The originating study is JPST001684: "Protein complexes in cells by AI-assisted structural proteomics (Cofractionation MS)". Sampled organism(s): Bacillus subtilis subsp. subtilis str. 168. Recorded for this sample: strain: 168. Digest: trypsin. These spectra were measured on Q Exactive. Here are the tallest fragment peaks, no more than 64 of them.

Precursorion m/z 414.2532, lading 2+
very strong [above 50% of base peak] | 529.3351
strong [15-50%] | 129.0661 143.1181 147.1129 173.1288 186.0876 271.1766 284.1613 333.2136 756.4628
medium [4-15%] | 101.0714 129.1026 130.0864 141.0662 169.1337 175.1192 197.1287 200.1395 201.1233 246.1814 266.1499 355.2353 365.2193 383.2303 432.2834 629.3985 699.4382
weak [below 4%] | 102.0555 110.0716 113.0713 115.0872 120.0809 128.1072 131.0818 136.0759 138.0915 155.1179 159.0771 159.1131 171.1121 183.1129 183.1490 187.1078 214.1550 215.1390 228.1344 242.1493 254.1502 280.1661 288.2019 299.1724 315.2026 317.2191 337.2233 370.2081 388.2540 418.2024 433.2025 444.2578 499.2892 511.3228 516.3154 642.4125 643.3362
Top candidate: AGGLPVSVK
Chance of being right: 99%
Could also be: none found
Modifications: none
Molecular formula: C37H66N10O11
Mass error: +0.7 ppm
Matched intensity: 74%
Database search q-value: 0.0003
Protein match: Probable tRNA-dihydrouridine synthase 2 (dus2, O31546)
Species: Bacillus subtilis
Neutral mass: 826.492 Da
Residues the ladder does not order: none
Assignments: y1 147.1129; y2 246.1814; y3 333.2136; y4 432.2834; y5 529.3351; y7 699.4382; y8 756.4628; b2 129.0661; b3 186.0876; b4 299.1724; y1-H2O 129.1026; y1-NH3 130.0864; y3-H2O 315.2026; y5-H2O 511.3228; a2 101.0714; a4 271.1766; GL-CO internal 143.1181; VS-CO internal 159.1131; PV-CO internal 169.1337; GL internal 171.1121; VS internal 187.1078; PV internal 197.1287; GGL internal 228.1344; PVS-H2O internal 266.1499; PVS internal 284.1613; PVSV internal 383.2303